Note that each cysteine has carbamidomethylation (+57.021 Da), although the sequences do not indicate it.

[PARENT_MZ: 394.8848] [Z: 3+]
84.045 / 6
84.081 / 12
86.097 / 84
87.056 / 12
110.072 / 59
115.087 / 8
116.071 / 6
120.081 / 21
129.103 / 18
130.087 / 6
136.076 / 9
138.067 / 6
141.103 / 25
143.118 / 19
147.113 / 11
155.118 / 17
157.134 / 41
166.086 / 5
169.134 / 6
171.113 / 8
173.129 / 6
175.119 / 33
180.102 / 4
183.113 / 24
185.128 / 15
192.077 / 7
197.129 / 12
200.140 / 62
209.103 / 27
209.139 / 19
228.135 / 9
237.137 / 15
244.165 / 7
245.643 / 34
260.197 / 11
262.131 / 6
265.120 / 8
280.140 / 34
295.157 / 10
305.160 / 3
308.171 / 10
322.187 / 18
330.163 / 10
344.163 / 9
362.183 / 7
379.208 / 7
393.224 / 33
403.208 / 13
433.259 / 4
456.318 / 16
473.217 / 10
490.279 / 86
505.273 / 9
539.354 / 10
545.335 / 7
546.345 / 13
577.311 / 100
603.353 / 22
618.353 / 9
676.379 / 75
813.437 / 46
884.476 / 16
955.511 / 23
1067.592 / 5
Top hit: NLAAHVSPAFR (0.99)
Modifications: none
Share of listed intensity explained: 70%
Cleavages seen: 9 of 10
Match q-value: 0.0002
Protein's organism: Sordaria macrospora
Measured neutral mass: 1181.633 Da
Marked peaks: 86.10: imm. L/I, 87.06: a1, 110.07: imm. H, 120.08: imm. F, 157.13: LA-CO internal, 175.12: y1, 185.13: LA internal, 200.14: a2, 209.10: AH internal, 209.14: HV-CO internal, 228.14: b2, 237.14: HV internal, 245.64: y4(2+), 280.14: AAH internal, 295.16: b6-NH3(2+), 305.16: y2-NH3, 308.17: AHV internal, 322.19: y2, 379.21: AAHV internal, 393.22: y3, 490.28: y4, 577.31: y5, 676.38: y6, 813.44: y7, 884.48: y8, 955.51: y9

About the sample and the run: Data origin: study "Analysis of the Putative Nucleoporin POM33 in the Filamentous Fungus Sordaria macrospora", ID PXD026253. Source species: Sordaria macrospora. Conditions of this sample: material: mycelium; medium: biomalt maize medium (BMM), liquid; time: 3 days growth; extract: anti-TagRFP-T pulldown, in-gel tryptic digest. The proteins had been digested by trypsin. Data were collected on Q Exactive HF. The software merged each recognised isotope cluster into one peak at charge 1.